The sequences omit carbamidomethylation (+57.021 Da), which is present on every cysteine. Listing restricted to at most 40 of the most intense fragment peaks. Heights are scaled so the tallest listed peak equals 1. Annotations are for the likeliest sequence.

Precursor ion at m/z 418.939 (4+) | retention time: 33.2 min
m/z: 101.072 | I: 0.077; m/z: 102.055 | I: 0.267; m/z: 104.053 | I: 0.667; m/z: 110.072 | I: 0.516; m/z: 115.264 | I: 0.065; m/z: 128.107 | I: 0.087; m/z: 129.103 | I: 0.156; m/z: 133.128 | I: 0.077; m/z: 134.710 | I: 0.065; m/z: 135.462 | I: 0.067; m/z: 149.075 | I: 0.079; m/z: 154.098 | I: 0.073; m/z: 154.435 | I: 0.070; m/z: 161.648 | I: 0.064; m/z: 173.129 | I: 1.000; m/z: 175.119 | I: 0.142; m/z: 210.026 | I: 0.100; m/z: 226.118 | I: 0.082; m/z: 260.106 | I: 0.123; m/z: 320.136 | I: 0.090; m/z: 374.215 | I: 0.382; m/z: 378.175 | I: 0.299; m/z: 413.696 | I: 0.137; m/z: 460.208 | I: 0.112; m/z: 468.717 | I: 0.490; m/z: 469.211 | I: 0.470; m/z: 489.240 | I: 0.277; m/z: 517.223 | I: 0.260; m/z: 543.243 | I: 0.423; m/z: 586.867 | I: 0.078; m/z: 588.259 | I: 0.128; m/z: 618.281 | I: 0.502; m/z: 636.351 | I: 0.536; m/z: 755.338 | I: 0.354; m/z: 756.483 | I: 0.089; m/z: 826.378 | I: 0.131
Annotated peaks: 175.119 [y1 +R]; 374.215 [y3 +AQ]; 489.240 [y4 +D]; 618.281 [y5 +E]; 755.338 [y6 +H]; 378.175 [y6++]; 826.378 [y7 +A]; 413.696 [y7++]; 543.243 [y9++ +MQ]; 460.208 [b4]; 517.223 [b5 +G]; 588.259 [b6 +A]; 468.717 [y8-H2O++]; 469.211 [y8-NH3++]; 226.118 [b2-H2O]; 260.106 [MQ internal]; 101.072 [immonium Q]; 102.055 [immonium E]; 104.053 [immonium M]; 110.072 [immonium H]
Top candidate: DKTDGAMQAHEDAQR
Chance of being right: 0.99
Mods: none
Monoisotopic mass: 1671.7271 Da
From protein: Rootletin (CROCC, Q5TZA2)
Protein positions: 575-589
Taxon: Homo sapiens

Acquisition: This sample is of Homo sapiens origin. Digestion: trypsin. Fragment ions were generated by HCD.